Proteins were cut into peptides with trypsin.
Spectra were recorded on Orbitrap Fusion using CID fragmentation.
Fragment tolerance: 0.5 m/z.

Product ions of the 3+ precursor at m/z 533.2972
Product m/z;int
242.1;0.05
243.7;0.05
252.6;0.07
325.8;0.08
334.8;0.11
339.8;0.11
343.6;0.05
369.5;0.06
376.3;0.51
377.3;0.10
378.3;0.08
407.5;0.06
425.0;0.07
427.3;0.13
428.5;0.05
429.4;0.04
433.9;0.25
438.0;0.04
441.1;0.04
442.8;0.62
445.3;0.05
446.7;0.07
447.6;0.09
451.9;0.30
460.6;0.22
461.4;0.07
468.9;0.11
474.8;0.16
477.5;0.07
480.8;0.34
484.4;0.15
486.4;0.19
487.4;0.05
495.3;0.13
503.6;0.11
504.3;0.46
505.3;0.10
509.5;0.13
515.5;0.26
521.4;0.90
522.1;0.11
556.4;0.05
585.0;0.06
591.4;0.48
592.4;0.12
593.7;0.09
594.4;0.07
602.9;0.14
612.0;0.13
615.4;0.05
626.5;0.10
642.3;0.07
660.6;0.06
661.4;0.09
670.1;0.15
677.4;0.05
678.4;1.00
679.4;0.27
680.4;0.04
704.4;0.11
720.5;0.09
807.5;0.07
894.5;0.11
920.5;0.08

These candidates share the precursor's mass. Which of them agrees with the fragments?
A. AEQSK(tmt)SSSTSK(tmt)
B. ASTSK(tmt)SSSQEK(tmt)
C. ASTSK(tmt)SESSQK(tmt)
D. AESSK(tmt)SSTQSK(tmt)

The answer is C. Ion matches (b and y): 5 for A, 10 for B, 16 for C and 5 for D.

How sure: very high, 99%
Peak assignments:
ion	m/z
y1	376.3
y2	504.3
y2²⁺	252.6
y3	591.4
y4	678.4
y4²⁺	339.8
y5	807.5
y6	894.5
y7²⁺	626.5
y8²⁺	670.1
y9²⁺	720.5
y9³⁺	480.8
b5	704.4
b7	920.5
b7²⁺	460.6
b10²⁺	612.0
y2-H2O	486.4
b3-H2O	242.1
b7-H2O²⁺	451.9
b8-H2O²⁺	495.3
b10-H2O²⁺	602.9
y1 M+1	377.3
y2 M+1	505.3
y3 M+1	592.4
y4 M+1	679.4